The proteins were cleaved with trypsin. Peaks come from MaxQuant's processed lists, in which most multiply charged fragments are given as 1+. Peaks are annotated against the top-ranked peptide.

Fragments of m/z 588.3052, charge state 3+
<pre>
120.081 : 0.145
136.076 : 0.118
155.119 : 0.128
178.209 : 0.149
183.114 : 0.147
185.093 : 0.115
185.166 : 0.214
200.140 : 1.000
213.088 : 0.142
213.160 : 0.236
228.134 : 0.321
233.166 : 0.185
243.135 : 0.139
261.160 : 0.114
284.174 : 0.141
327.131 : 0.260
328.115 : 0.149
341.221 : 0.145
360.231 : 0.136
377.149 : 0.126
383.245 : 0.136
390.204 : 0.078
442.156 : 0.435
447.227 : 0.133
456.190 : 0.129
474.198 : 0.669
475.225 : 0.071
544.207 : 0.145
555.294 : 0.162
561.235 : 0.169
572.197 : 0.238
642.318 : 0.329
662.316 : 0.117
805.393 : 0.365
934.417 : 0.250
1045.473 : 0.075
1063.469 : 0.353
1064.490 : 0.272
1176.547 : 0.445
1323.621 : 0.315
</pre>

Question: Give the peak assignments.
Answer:
120.08 Imm-F
136.08 Imm-Y
185.17 internal LV-CO
200.14 a2
213.16 internal LV
228.13 b2
233.17 internal FL-CO
243.14 internal LE
261.16 internal FL
284.17 y2
341.22 b3
360.23 internal LVF
383.25 y3
390.20 internal FLE
555.29 y5
642.32 y6
662.32 y11^2+
805.39 y7
934.42 y8
1045.47 y9-H2O
1063.47 y9
1176.55 y10
1323.62 y11

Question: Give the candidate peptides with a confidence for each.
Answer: NILVFLEEYSGDVHK
Probability correct: 0.99
Also possible: none in contention